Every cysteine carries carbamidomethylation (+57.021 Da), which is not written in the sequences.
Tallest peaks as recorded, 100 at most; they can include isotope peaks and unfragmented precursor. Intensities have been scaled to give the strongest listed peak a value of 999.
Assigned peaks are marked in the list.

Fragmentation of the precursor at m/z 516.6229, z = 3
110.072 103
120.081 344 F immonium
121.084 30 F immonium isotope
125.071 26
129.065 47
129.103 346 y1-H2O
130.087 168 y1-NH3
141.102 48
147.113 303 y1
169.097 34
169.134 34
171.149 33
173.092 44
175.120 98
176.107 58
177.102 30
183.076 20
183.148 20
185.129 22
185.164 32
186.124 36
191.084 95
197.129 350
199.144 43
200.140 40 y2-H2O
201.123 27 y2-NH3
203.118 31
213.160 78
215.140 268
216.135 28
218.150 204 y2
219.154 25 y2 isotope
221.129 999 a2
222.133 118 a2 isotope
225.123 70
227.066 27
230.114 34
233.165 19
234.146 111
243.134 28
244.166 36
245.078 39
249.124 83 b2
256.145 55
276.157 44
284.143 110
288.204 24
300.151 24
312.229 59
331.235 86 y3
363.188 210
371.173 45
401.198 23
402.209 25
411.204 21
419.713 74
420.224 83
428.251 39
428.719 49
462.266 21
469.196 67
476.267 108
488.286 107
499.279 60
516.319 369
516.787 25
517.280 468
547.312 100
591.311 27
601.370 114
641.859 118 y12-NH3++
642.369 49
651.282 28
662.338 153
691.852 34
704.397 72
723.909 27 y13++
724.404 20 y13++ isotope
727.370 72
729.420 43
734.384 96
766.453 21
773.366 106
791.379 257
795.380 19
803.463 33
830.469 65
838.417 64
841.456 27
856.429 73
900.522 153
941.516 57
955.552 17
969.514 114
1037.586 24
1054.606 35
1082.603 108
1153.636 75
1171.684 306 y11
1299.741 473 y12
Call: TFQGNRPTTTILAK - 0.99
Modifications: none; Molecular formula: C68H114N20O21; Mass error: +0.1 ppm; Observed mass: 1546.847 Da; Stretches of unproven order: G4-I11

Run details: Sample species: Streptomyces rimosus subsp. rimosus. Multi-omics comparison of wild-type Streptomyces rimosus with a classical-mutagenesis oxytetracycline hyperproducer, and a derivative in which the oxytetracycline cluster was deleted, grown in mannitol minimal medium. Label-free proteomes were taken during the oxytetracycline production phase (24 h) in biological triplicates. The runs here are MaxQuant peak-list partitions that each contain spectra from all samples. Conditions of this sample: material: cells. Protein cleavage by trypsin. Recorded on Q Exactive HF. The peak lists were processed by MaxQuant, which moves fragments of known charge to their 1+ m/z.